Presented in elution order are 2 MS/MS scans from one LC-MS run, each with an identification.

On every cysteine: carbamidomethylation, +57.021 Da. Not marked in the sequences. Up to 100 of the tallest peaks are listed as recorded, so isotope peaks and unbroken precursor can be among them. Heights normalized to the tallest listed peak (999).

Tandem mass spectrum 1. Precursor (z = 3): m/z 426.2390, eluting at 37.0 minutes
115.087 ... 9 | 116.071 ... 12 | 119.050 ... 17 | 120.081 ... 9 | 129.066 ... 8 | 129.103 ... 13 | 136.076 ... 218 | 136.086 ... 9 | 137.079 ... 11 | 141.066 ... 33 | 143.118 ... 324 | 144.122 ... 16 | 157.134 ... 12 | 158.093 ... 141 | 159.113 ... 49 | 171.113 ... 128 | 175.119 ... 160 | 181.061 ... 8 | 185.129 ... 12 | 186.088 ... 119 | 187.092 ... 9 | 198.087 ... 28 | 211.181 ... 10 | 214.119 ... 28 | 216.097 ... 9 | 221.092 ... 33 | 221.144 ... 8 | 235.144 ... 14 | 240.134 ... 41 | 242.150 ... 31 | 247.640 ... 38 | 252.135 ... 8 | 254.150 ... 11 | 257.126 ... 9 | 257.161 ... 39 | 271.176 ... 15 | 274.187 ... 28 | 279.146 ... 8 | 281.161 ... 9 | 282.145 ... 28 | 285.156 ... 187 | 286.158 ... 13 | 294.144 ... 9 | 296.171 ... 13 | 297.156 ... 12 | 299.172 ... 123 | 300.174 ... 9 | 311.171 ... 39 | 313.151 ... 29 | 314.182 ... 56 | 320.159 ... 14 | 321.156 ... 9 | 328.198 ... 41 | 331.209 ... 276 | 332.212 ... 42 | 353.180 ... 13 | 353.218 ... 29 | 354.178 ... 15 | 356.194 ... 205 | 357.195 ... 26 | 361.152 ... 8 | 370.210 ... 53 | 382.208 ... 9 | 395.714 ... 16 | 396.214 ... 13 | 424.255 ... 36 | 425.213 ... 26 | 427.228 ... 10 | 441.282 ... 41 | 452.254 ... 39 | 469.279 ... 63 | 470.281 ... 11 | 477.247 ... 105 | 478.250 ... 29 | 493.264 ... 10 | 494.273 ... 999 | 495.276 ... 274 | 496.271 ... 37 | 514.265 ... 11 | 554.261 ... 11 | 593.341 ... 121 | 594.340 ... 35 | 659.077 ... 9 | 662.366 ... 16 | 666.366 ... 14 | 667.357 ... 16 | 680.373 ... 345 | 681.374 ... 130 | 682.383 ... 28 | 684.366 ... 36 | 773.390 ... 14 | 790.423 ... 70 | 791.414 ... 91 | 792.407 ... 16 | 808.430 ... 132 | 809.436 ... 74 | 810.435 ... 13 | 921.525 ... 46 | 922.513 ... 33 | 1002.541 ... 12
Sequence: AVNALQSVYGVR - firm
Bonds covered: 10 of 11
Species: Homo sapiens
Fragment matches: imm Y at 136.076; imm Y M+1 at 137.079; a2 at 143.118; a2 M+1 at 144.122; int AL-CO at 157.134; y1-NH3 at 158.093; b2 at 171.113; y1 at 175.119; int AL at 185.129; int NA at 186.088; int NA M+1 at 187.092; int QS-H2O at 198.087; int VN at 214.119; int QS at 216.097; int YG at 221.092; int LQ at 242.150; y4(2+) at 247.640; a3 at 257.161; y2 at 274.187; b3 at 285.156; b3 M+1 at 286.158; int NAL at 299.172; int NAL M+1 at 300.174; y3-NH3 at 314.182; int VYG at 320.159; a4 at 328.198; y3 at 331.209; y3 M+1 at 332.212; b4 at 356.194; b4 M+1 at 357.195; y7-H2O(2+) at 395.714; y7-H2O(2+) M+1 at 396.214; int NALQ at 427.228; a5 at 441.282; b5-NH3 at 452.254; b5 at 469.279; b5 M+1 at 470.281; y4-NH3 at 477.247; y4-NH3 M+1 at 478.250; y4 at 494.273; y4 M+1 at 495.276; y5 at 593.341; y5 M+1 at 594.340; y6-H2O at 662.366; y6 at 680.373; y6 M+1 at 681.374; y6 M+2 at 682.383; b7 at 684.366; y7-H2O at 790.423; y7 at 808.430; y7 M+1 at 809.436; y7 M+2 at 810.435; y8 at 921.525

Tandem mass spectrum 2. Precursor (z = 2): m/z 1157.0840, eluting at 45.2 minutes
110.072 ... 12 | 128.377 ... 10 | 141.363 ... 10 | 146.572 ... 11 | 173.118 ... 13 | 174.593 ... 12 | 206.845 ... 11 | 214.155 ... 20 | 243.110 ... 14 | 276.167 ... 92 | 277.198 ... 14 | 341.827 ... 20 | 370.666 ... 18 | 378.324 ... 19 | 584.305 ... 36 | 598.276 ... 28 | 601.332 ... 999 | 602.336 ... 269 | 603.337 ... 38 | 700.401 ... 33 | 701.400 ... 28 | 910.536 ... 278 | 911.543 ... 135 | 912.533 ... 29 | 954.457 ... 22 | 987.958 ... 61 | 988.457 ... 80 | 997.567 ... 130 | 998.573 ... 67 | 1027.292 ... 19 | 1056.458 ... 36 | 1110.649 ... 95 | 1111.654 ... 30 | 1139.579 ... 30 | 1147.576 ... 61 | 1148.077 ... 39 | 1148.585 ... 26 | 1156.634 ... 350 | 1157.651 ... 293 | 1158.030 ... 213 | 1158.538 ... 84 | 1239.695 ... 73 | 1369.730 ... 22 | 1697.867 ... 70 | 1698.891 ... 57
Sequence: QLMNQSQNEELSPLVPVETR selected as M+1 - good
Bonds covered: 8 of 19
Species: Homo sapiens
Fragment matches: a2 at 214.155; int NQ at 243.110; y2 at 276.167; y5-NH3 at 584.305; y5 at 601.332; y5 M+1 at 602.336; y5 M+2 at 603.337; y6 at 700.401; y6 M+1 at 701.400; y8 at 910.536; y8 M+1 at 911.543; y9 at 997.567; y9 M+1 at 998.573; y10 at 1110.649; y10 M+1 at 1111.654; parent-H2O(2+) at 1147.576; parent-H2O(2+) M+1 at 1148.077; parent-H2O(2+) M+2 at 1148.585; y11 at 1239.695; y15 at 1697.867

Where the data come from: Source species: Homo sapiens. Digestion of the proteins employed trypsin. Which fragmentation method? HCD.